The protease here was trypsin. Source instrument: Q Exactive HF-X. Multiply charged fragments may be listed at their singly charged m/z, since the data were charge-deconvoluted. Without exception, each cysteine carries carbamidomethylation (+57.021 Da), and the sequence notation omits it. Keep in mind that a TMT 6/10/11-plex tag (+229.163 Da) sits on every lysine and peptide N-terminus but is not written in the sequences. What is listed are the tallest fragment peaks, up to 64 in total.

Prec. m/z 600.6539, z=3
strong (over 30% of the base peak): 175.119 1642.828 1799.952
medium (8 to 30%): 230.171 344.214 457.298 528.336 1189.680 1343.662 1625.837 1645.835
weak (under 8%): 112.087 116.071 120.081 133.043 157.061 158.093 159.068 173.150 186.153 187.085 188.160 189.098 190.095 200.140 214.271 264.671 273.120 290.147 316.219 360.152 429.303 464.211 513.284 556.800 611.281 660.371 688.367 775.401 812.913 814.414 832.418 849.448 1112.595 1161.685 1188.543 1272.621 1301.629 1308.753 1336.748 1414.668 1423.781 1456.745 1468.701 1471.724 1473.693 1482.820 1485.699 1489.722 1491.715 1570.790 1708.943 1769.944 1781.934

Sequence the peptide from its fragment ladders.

A neutral mass of 1798.940 Da follows from the precursor at m/z 600.6539 with charge 3+.

y series read C-terminus first; origin at water plus a proton (19.018):
y1 175.119: +156.101 = R
y2 290.147: +115.028 = D
y4 464.211: +174.064 = maybe S + S
y5 611.281: +147.070 = F
y(n) 1112.595: +501.314 = an open gap
y(n) 1272.621: +160.026 = C(+57.02)
y(n) 1343.662: +71.041 = A
y(n) 1456.745: +113.083 = L/I
From the last y ion to the intact peptide (MH+): 343.20 = N with the terminal +229.16

Reading the b ions from the N-terminus, with a proton (1.007) as the start:
b1 344.214: +343.207 = N with the terminal +229.16
b2 457.298: +113.084 = L/I
b3 528.336: +71.038 = A
b4 688.367: +160.031 = C(+57.02)
b5 775.401: +87.034 = S
b6 832.418: +57.017 = G
b7 1189.680: +357.262 = K(+229.16)
b8 1336.748: +147.068 = F
b9 1423.781: +87.033 = S
b11 1625.837: +202.056 = a gap, perhaps D + S
Between the last b ion and the whole peptide (MH+ - H2O): 156.10 = R

Given the precursor mass, the b ion at 1423.781 and the y ion at 290.147 break bonds that are 87.03 apart: S

The sequence assigned to this spectrum is NIACSGKFSSDR, and its computed mass is 1798.940 Da. These steps cannot tell L from I.

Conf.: very strong
Annotation:
m/z 112.09: imm(R-NH3)
m/z 120.08: imm(F)
m/z 133.04: imm(C(cam))
m/z 158.09: y1-NH3
m/z 175.12: y1
m/z 230.17: whole tag
m/z 273.12: y2-NH3
m/z 290.15: y2
m/z 316.22: a1
m/z 344.21: b1
m/z 360.15: y3-NH3
m/z 429.30: a2
m/z 457.30: b2
m/z 464.21: y4
m/z 513.28: y7(2+)
m/z 528.34: b3
m/z 556.80: y8(2+)
m/z 611.28: y5
m/z 660.37: b8-NH3(2+)
m/z 688.37: b4
m/z 775.40: b5
m/z 814.41: b6-H2O
m/z 832.42: b6
m/z 1112.60: y8
m/z 1161.69: a7
m/z 1189.68: b7
m/z 1272.62: y9
m/z 1308.75: a8
m/z 1336.75: b8
m/z 1343.66: y10
m/z 1423.78: b9
m/z 1456.75: y11
m/z 1625.84: b11
m/z 1799.95: precursor